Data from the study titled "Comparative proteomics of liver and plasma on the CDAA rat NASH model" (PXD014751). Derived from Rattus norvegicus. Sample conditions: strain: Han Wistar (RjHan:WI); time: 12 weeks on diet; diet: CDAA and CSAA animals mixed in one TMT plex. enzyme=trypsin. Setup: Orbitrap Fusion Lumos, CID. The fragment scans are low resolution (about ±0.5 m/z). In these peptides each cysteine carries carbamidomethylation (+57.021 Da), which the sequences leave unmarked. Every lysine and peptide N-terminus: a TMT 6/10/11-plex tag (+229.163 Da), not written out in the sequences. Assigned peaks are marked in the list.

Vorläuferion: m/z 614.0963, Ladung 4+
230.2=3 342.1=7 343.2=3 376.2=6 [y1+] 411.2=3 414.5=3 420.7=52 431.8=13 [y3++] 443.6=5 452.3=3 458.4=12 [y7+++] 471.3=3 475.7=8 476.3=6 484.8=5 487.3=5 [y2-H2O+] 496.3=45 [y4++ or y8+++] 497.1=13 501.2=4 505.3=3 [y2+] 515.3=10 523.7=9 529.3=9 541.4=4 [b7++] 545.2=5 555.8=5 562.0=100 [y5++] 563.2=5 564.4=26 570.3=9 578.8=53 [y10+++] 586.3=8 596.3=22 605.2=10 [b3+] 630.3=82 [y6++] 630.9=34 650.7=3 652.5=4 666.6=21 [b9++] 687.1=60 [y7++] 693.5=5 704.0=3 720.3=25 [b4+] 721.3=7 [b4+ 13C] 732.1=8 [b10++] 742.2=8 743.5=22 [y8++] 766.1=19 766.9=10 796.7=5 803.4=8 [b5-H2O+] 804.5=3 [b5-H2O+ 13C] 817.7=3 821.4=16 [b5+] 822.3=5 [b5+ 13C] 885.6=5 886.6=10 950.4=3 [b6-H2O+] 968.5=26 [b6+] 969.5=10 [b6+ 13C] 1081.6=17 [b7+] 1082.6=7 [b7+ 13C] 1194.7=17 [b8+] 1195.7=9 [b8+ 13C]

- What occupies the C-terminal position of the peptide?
  Residue: lysine (K).

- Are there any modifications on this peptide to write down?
  No reportable modification.

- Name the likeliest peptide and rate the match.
  * DFIDTFLLHMEKEK, 99%

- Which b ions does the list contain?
  b3, b4, b5, b6, b7, b8, b9 and b10.